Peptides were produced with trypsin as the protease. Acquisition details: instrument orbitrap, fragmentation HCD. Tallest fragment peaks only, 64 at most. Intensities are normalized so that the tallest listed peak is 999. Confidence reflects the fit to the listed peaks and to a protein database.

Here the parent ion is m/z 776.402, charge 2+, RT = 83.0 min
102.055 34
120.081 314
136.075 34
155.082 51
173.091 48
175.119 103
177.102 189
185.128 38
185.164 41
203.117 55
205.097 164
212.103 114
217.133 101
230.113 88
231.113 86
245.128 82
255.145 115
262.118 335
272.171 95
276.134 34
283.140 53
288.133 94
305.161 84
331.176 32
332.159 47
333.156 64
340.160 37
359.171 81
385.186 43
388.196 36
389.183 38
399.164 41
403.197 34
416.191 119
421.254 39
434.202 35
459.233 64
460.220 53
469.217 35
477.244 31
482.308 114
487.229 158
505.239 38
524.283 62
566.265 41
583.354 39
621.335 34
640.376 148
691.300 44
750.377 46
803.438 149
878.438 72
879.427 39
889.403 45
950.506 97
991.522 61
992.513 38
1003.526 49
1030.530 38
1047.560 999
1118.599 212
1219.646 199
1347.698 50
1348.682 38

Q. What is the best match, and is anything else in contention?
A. GFGATAPFYGTPLPR (0.99)

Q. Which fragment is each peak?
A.
- 120.081: immonium F
- 136.075: immonium Y
- 155.082: AT-H2O internal
- 173.091: AT internal
- 175.119: y1+
- 177.102: a2+
- 205.097: b2+
- 212.103: GAT-H2O internal
- 217.133: PF-CO internal
- 230.113: GAT internal
- 245.128: PF internal
- 255.145: y2-NH3+
- 262.118: b3+
- 272.171: y2+
- 276.134: FGA internal
- 305.161: a4+
- 333.156: b4+
- 416.191: b5-H2O+
- 434.202: b5+
- 477.244: a6+
- 482.308: y4+
- 487.229: b6-H2O+
- 505.239: b6+
- 524.283: y9++
- 583.354: y5+
- 640.376: y6+
- 803.438: y7+
- 950.506: y8+
- 1030.530: y9-NH3+
- 1047.560: y9+
- 1118.599: y10+
- 1219.646: y11+
- 1347.698: y13+

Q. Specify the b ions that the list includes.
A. b2, b3, b4, b5 and b6.